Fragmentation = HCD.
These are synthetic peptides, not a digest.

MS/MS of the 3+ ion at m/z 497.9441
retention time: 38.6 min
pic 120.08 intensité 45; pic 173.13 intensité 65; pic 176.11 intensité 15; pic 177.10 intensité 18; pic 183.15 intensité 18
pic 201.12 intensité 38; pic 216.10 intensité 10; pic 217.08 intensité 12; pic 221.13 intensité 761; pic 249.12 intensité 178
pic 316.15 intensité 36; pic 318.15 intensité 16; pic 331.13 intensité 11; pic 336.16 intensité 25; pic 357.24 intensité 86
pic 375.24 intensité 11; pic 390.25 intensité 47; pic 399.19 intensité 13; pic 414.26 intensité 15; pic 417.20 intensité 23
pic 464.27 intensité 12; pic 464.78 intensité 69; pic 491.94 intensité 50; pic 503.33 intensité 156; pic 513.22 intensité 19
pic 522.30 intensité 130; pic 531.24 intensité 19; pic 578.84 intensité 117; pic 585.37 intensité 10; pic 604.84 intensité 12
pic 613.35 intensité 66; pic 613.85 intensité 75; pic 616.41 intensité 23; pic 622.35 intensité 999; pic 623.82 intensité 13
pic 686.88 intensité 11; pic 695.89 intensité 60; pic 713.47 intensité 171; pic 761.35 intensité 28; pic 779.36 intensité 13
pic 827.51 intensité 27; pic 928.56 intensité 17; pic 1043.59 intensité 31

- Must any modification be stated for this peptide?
  No, there is none to report.

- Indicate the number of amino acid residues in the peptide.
  Residue count: 13.

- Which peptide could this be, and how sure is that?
  TFSLDTNPILSRK
Probability: 99%

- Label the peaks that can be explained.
  390.25 [y3] | 503.33 [y4] | 616.41 [y5] | 713.47 [y6] | 357.24 [y6^2] | 827.51 [y7] | 414.26 [y7^2] | 928.56 [y8] | 464.78 [y8^2] | 1043.59 [y9] | 522.30 [y9^2] | 578.84 [y10^2] | 622.35 [y11^2] | 695.89 [y12^2] | 249.12 [b2] | 336.16 [b3] | 779.36 [b7] | 613.35 [y11-H2O^2] | 613.85 [y11-NH3^2] | 686.88 [y12-H2O^2] | 318.15 [b3-H2O] | 761.35 [b7-H2O] | 221.13 [a2] | 491.94 [precursor-H2O^3] | 173.13 [int SL-CO] | 201.12 [int SL] | 216.10 [int TN] | 217.08 [int DT] | 316.15 [int SLD] | 331.13 [int DTN] | 417.20 [int SLDT] | 120.08 [imm. F]